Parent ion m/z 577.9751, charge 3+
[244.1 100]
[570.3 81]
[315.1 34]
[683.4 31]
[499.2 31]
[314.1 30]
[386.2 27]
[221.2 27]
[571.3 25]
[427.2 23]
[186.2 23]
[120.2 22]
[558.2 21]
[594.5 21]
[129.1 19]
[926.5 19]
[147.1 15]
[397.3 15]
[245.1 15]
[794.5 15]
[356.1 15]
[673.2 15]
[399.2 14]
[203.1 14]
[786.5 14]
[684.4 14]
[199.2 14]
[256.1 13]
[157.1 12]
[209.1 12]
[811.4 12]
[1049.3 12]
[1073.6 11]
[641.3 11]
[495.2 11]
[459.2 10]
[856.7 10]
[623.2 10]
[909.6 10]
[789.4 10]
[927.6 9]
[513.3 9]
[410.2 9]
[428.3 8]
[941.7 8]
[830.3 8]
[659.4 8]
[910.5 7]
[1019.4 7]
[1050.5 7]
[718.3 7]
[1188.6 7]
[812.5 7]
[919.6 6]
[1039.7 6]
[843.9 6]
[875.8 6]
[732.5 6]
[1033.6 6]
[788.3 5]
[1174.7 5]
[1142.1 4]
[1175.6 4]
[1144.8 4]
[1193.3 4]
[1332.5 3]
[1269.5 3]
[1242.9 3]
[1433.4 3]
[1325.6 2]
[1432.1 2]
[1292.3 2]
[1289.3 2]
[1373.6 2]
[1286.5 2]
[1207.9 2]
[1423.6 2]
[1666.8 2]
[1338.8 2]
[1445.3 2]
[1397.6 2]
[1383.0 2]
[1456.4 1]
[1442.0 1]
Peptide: AGGQIMTFDQLALAAPK, 0.99
Mods: none | Formula: C77H126N20O23S | Bond coverage: 15 of 16 | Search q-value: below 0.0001
Fragment assignments:
b2	129.1
y1	147.1
b3	186.2
y2	244.1
b4	314.1
y3	315.1
y4	386.2
a5	399.2
b5-17	410.2
b5	427.2
b5 13C	428.3
y5	499.2
b6	558.2
y6	570.3
y6 13C	571.3
b7-18	641.3
b7	659.4
y7	683.4
y7 13C	684.4
b8-18	788.3
y8-17	794.5
y8	811.4
y8 13C	812.5
y9	926.5
y9 13C	927.6
b10	1049.3
b10 13C	1050.5
y10	1073.6
y11	1174.7
y11 13C	1175.6

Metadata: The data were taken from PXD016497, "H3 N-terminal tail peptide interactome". This one is from Xenopus laevis. The sample: material: egg extract; extract: biotinylated H3.3 N-terminal tail peptide pull-down, streptavidin beads. Proteolytic enzyme: trypsin. Instrument: Orbitrap Fusion; fragmentation: HCD. Fragment tolerance: 0.5 m/z.